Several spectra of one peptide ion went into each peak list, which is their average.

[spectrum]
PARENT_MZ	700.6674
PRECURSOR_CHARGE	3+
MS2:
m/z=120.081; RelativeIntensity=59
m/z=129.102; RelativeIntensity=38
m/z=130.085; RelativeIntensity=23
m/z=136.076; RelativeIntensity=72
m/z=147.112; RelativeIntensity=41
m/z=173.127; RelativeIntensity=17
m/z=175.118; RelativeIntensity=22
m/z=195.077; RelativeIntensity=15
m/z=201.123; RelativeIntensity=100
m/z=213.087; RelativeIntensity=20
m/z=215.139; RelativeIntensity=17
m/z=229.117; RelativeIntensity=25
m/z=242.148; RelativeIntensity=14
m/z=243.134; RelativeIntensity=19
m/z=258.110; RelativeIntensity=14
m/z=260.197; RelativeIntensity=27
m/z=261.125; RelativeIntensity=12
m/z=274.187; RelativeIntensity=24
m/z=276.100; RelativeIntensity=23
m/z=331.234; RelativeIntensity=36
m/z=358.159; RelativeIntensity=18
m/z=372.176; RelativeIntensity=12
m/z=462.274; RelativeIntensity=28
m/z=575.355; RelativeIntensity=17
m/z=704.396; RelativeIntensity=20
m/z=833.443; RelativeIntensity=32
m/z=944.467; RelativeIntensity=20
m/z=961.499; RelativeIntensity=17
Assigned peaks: 147.112 -> y1, 260.197 -> y2, 331.234 -> y3, 462.274 -> y4, 575.355 -> y5, 704.396 -> y6, 833.443 -> y7, 961.499 -> y8, 229.117 -> b2, 358.159 -> b3, 129.102 -> y1-18, 130.085 -> y1-17, 944.467 -> y8-17, 201.123 -> a2, 215.139 -> int(TL), 242.148 -> int(LQ), 243.134 -> int(LE), 258.110 -> int(QE), 276.100 -> int(M(+15.99)Q), 372.176 -> int(EEL), 136.076 -> imm(Y)
Shortlist:
  DLEM(+15.99)QYETLQEELMALK, probability 99%
PTMs: oxidation on M4; From protein: Keratin, type I cytoskeletal 9 (KRT9, P35527); Position in protein: 273-289; Organism: Homo sapiens; Residues the ladder does not order: D1-L2, M4-L9

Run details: The sample was taken from Homo sapiens. Fragmentation type: HCD.